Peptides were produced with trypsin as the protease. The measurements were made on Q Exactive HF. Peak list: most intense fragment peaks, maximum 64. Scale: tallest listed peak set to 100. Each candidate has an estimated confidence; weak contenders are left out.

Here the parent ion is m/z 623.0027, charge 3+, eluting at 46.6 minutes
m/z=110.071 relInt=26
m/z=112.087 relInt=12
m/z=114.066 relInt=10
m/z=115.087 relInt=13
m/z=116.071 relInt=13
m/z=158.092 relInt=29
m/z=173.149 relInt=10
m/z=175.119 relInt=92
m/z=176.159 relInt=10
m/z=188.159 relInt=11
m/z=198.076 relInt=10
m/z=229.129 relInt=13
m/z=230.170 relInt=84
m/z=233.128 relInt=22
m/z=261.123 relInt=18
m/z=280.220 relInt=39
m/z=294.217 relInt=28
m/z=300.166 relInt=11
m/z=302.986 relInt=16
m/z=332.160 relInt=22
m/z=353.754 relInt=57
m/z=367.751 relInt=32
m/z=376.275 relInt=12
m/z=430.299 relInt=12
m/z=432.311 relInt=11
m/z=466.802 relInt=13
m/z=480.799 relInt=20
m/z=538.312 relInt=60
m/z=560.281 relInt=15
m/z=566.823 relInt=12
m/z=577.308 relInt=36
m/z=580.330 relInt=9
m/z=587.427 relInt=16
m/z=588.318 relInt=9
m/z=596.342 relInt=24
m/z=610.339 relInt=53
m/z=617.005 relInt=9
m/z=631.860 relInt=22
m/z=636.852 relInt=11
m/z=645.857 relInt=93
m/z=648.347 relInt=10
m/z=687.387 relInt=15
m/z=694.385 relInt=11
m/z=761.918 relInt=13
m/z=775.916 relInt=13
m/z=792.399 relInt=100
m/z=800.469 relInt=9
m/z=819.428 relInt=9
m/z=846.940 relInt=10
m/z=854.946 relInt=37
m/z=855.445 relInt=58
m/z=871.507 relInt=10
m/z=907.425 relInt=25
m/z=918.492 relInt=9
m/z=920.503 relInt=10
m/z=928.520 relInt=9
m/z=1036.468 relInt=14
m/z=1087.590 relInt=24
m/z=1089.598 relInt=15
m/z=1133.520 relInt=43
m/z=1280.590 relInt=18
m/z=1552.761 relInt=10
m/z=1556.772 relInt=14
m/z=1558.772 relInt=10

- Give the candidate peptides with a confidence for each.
  1. (tmt)-K(tmt)FPEDGSAPYAAR	0.99

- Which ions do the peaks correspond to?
  175.119: y1, 577.308: y5, 648.347: y6, 792.399: y8, 907.425: y9, 1036.468: y10, 1133.520: y11, 1280.590: y12, 587.427: b1, 294.217: b1^2, 367.751: b2^2, 480.799: b4^2, 538.312: b5^2, 566.823: b6^2, 610.339: b7^2, 645.857: b8^2, 694.385: b9^2, 775.916: b10^2, 158.092: y1-NH3, 229.129: y2-NH3, 300.166: y3-NH3, 560.281: y5-NH3, 636.852: b8-H2O^2, 617.005: parent-H2O^3, 233.128: int(PY-CO), 261.123: int(PY), 332.160: int(APY), 112.087: R-NH3 immonium, 230.170: cleaved tag

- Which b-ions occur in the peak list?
  b1, b2, b4, b5, b6, b7, b8, b9 and b10.